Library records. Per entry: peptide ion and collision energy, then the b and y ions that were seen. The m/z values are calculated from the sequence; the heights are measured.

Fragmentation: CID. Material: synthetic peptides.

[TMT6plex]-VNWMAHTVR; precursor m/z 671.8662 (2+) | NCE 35
274.187 4 y2
292.169 3 y5++
329.239 40 b1
357.689 4 y6++
375.235 7 y3
443.282 33 b2
484.752 31 b6++
507.751 5 y8++
512.294 33 y4
535.276 54 b7++
583.331 33 y5
584.810 33 b8++
629.361 26 b3
714.372 31 y6
760.401 39 b4
831.438 58 b5
900.451 30 y7
968.497 23 b6
1014.494 100 y8
1069.545 15 b7
1168.614 26 b8

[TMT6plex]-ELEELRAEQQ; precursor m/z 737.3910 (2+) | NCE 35
275.135 2 y2
359.213 24 b1
472.297 15 b2
475.215 1 y4
500.287 18 b6++
535.806 11 b7++
558.288 2 y9++
600.327 73 b8++
601.339 51 b3
631.316 8 y5
664.356 100 b9++
730.382 37 b4
744.400 37 y6
843.466 18 b5
873.442 26 y7
999.567 5 b6
1002.485 14 y8
1070.604 3 b7
1115.569 31 y9
1199.647 6 b8
1327.706 5 b9

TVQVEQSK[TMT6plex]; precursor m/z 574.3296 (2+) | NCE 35
201.123 6 b2
329.182 20 b3
360.708 2 y4++
376.276 63 y1
410.242 4 y5++
428.250 30 b4
463.308 53 y2
474.272 100 y6++
523.806 1 y7++
557.293 39 b5
591.366 45 y3
685.352 23 b6
720.409 49 y4
772.384 27 b7
819.477 37 y5
947.536 12 y6